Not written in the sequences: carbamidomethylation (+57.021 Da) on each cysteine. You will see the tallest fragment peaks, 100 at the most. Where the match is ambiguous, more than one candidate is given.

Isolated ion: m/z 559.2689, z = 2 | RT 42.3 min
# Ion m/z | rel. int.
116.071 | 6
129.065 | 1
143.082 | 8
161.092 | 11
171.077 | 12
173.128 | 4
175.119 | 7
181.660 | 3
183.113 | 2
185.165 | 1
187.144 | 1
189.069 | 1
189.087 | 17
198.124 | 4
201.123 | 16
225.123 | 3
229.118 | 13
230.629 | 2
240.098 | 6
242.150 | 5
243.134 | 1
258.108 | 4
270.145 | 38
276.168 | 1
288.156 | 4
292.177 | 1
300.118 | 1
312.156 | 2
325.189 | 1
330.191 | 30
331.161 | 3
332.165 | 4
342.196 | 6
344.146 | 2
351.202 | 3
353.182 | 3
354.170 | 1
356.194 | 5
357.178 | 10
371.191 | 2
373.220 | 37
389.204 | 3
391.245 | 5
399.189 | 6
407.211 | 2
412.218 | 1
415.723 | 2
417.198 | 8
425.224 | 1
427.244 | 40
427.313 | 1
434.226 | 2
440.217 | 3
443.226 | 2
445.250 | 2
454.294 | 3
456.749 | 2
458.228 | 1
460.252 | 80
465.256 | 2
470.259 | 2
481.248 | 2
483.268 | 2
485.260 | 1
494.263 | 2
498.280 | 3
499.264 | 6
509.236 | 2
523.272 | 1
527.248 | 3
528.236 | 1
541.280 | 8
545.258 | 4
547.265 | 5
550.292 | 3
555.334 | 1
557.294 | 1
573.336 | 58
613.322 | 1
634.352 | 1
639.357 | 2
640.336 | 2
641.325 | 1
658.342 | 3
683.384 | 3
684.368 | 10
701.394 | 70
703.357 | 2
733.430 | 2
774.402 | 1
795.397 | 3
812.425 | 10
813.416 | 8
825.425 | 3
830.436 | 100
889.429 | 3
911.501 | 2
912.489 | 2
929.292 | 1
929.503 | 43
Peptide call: DIDAGVPM[Oxidation]QR
Reliability: very likely, 90%
Runners-up: none
Mods: oxidation on M8 | Formula: C45H76N14O17S | Error: -0.1 ppm | Backbone bonds with an ion: 5 of 9 | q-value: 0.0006 | Measured neutral mass: 1116.523 Da | Order taken from the database: D1-I2, G5-V6, P7-Q9
Peak annotations:
- y1, 175.119
- a2, 201.123
- b2, 229.118
- b3, 344.146
- y4-CH4SO, 483.268
- y4, 547.265
- y6-CH4SO, 639.357
- y6, 703.357
- y7, 774.402
- y8-CH4SO, 825.425
- y8, 889.429
Probable co-eluting peptide: STVEQLSPTR, charge 2, m/z 559.30; its peaks: b2 189.087, y2 276.168, b3 288.156, y3 373.220, b4 417.198, y4 460.252, b5 545.258, y5 573.336, b6 658.342, y6 701.394, y7 830.436, y8 929.503

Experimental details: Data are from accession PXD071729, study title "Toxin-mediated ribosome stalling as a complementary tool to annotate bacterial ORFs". In terms of species, the sample is from Mycobacterium tuberculosis H37Rv. Protein cleavage by trypsin. Spectra from Orbitrap Eclipse.